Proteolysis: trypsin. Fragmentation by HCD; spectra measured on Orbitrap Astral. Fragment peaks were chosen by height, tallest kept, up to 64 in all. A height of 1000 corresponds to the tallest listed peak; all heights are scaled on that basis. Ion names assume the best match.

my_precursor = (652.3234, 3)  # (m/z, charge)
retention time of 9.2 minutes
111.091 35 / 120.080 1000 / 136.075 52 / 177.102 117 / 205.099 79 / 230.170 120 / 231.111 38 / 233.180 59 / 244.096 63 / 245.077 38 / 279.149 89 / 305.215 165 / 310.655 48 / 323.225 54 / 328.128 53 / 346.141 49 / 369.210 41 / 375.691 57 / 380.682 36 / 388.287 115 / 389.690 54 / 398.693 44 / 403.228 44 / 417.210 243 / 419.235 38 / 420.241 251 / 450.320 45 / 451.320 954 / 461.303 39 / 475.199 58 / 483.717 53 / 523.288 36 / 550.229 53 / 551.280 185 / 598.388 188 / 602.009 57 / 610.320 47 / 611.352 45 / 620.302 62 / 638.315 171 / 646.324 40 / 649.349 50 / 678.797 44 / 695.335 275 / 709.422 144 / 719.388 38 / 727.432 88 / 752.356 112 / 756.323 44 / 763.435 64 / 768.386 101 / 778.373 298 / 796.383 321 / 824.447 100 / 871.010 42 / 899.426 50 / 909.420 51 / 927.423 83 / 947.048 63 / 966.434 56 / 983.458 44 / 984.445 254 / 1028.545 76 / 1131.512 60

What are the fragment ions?
y1 +K[TMTpro] at 451.320, y2 +F at 598.388, y3 +E at 727.432, y4 +N[Ammonia-loss] at 824.447, y6 +GF at 1028.545, b1 +[TMTpro]-D at 420.241, b2 +M at 551.280, b3 +S at 638.315, b4 +G at 695.335, b5 +T at 796.383, b6 +M at 927.423, b7 +G at 984.445, b8 +F at 1131.512, y3-H2O at 709.422, b3-H2O at 620.302, b5-H2O at 778.373, b6-H2O at 909.420, b7-H2O at 966.434, a2 at 523.288, a3 at 610.320, a5 at 768.386, a6 at 899.426, parent-H2O^3 at 646.324, int GF-CO at 177.102, int GF at 205.099, imm F at 120.080, cleaved tag at 305.215

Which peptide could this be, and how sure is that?
[TMTpro]-DMSGTMGFN[Ammonia-loss]EFK[TMTpro]
Estimated confidence: 0.90
Also possible: none